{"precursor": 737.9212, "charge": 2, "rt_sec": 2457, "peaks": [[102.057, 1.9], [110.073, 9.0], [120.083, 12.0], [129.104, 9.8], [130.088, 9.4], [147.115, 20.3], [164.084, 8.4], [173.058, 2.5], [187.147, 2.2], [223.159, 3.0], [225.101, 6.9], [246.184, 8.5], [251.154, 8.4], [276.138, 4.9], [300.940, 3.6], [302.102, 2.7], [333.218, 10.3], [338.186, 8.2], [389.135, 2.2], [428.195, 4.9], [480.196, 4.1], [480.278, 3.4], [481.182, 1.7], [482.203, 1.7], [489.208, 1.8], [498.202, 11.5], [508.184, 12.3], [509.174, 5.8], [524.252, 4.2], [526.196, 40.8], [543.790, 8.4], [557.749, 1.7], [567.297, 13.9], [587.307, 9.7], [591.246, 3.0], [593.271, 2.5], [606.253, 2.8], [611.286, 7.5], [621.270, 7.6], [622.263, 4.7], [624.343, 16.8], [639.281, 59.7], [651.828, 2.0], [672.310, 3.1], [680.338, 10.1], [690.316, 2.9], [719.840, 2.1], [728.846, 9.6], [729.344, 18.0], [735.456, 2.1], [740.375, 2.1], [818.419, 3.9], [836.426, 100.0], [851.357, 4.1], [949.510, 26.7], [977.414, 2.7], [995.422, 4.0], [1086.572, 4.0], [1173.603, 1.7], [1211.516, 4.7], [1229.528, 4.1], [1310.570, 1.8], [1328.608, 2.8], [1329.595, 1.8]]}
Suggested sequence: FQVLDHPLIQHK 0.90
Monoisotopic mass: 1473.8092 Da | Bonds covered: 3 of 11 | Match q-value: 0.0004 | Neutral mass: 1473.828 Da | Order not fixed by the main ion series: F1-Q2, V3-H6, P7-H11
Matched peaks:
147.115,y1
120.083,Imm-F
130.088,y1-NH3
110.073,Imm-H
276.138,b2
735.456,y6
740.375,b6

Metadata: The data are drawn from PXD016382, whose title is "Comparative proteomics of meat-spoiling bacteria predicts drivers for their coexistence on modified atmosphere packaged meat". Conditions of this sample: material: bacterial cells; medium: meat simulation medium; time: exponential growth phase. Enzyme: trypsin. Spectra were recorded on Q Exactive HF-X using HCD fragmentation.